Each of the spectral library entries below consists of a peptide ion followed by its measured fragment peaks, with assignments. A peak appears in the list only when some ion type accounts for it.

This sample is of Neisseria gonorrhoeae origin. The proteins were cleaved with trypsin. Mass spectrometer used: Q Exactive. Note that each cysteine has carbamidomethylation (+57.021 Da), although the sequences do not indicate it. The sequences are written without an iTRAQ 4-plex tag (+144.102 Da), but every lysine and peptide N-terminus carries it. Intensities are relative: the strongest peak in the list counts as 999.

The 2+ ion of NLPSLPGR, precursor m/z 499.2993
1. 112.087=26 Imm-R-NH3
2. 145.109=228 cleaved tag
3. 155.081=36 PG internal
4. 167.081=49 PS-H2O internal
5. 175.119=170 y1
6. 185.092=42 PS internal
7. 215.113=37 y2-NH3
8. 231.157=112 a1
9. 259.152=485 b1
10. 280.166=81 LPS-H2O internal
11. 298.175=50 LPS internal
12. 312.166=437 y3-NH3
13. 329.193=215 y3
14. 344.241=72 a2
15. 372.236=121 b2
16. 425.252=33 y4-NH3
17. 442.276=45 y4
18. 529.311=120 y5
19. 538.309=60 b4-H2O
20. 556.321=39 b4
21. 608.354=42 y6-H2O
22. 609.337=66 y6-NH3
23. 626.361=999 y6
24. 651.397=41 b5-H2O
25. 739.444=275 y7
26. 997.587=402 precursor
ID confidence: 0.99

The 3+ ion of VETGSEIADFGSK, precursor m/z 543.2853
1. 120.081=330 Imm-F
2. 145.109=341 cleaved tag
3. 216.183=80 a1
4. 244.178=122 b1
5. 291.215=521 y1
6. 345.226=34 a2
7. 373.220=192 b2
8. 378.246=343 y2
9. 417.257=85 y3-H2O
10. 435.268=731 y3
11. 456.256=81 b3-H2O
12. 474.267=117 b3
13. 513.279=55 b4-H2O
14. 531.289=214 b4
15. 582.337=490 y4
16. 590.327=79 a5
17. 600.310=342 b5-H2O
18. 618.322=260 b5
19. 679.353=41 y5-H2O
20. 697.363=297 y5
21. 719.370=148 a6
22. 729.352=402 b6-H2O
23. 747.363=999 b6
24. 750.391=52 y6-H2O
25. 768.401=150 y6
26. 860.448=122 b7
27. 1046.513=67 b9
ID confidence: 0.99

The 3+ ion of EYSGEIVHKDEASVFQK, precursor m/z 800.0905
1. 110.072=15 Imm-H
2. 145.109=68 cleaved tag
3. 246.156=43 a1
4. 274.151=69 b1
5. 291.214=75 y1
6. 401.264=14 y2-H2O
7. 402.246=32 y2-NH3
8. 419.272=31 y2
9. 437.215=19 b2
10. 506.235=12 b3-H2O
11. 524.245=14 b3
12. 566.342=71 y3
13. 581.269=24 b4
14. 665.411=14 y4
15. 682.316=29 a5
16. 710.309=141 b5
17. 752.441=25 y5
18. 823.914=11 b12++
19. 922.465=54 b7
20. 934.510=13 y7-H2O
21. 952.524=38 y7
22. 1067.552=57 y8
23. 1331.704=29 b9
24. 1339.733=87 y9
25. 1446.743=61 b10
26. 1476.813=116 y10
27. 1688.952=23 y12
28. 1715.846=46 b13-H2O
29. 1814.921=17 b14-H2O
30. 1875.028=32 y14
31. 1962.050=53 y15
32. 2125.113=109 y16
33. 2398.257=999 precursor
ID confidence: 0.99

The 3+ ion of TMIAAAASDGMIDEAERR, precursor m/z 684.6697
1. 143.082=204 AA internal
2. 145.109=310 cleaved tag
3. 175.119=627 y1
4. 214.119=159 AAA internal
5. 218.163=361 a1
6. 246.158=463 b1
7. 331.219=416 y2
8. 377.198=631 b2
9. 462.288=270 a3
10. 490.283=597 b3
11. 514.276=116 y4-NH3
12. 531.305=163 y4
13. 561.320=676 b4
14. 632.358=668 b5
15. 643.316=294 y5-NH3
16. 660.343=999 y5
17. 703.393=485 b6
18. 758.344=432 y6-NH3
19. 774.432=110 b7
20. 871.425=297 y7-NH3
21. 1033.509=118 b10
22. 1059.485=237 y9-NH3
23. 1174.520=139 y10-NH3
24. 1261.548=134 y11-NH3
25. 1278.575=152 y11
26. 1420.651=189 y13
27. 1491.681=516 y14
28. 1562.721=994 y15
29. 1675.808=520 y16
30. 1806.847=707 y17
31. 2051.998=901 precursor
ID confidence: 0.99